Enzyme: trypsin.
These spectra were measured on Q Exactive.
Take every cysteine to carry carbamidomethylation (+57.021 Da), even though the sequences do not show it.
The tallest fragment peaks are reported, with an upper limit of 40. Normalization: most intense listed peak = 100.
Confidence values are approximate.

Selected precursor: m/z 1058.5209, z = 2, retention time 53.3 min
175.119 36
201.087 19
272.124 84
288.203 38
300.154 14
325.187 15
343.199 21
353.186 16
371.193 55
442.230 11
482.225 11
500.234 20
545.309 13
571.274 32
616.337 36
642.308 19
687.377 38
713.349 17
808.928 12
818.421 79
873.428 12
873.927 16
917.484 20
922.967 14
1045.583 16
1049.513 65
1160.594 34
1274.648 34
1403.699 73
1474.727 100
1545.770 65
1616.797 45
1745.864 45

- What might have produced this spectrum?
  EAAVEAAAENDKVMAAQELR - confident, 99%

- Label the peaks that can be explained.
  1474.73 [y13] | 272.12 [b3] | 818.42 [y7] | 1403.70 [y12] | 1049.51 [parent-H2O++] | 1545.77 [y14] | 371.19 [b4] | 1745.86 [y16] | 1616.80 [y15] | 687.38 [y6] | 288.20 [y2] | 616.34 [y5] | 175.12 [y1] | 1274.65 [y11] | 1160.59 [y10] | 571.27 [b6] | 343.20 [a4] | 500.23 [b5] | 917.48 [y8] | 201.09 [b2] | 642.31 [b7] | 713.35 [b8] | 873.93 [y16++ isotope] | 353.19 [b4-H2O] | 1045.58 [y9] | 922.97 [y17++] | 300.15 [internal AVE] | 545.31 [y4] | 873.43 [y16++] | 482.23 [b5-H2O] | 442.23 [internal AQEL]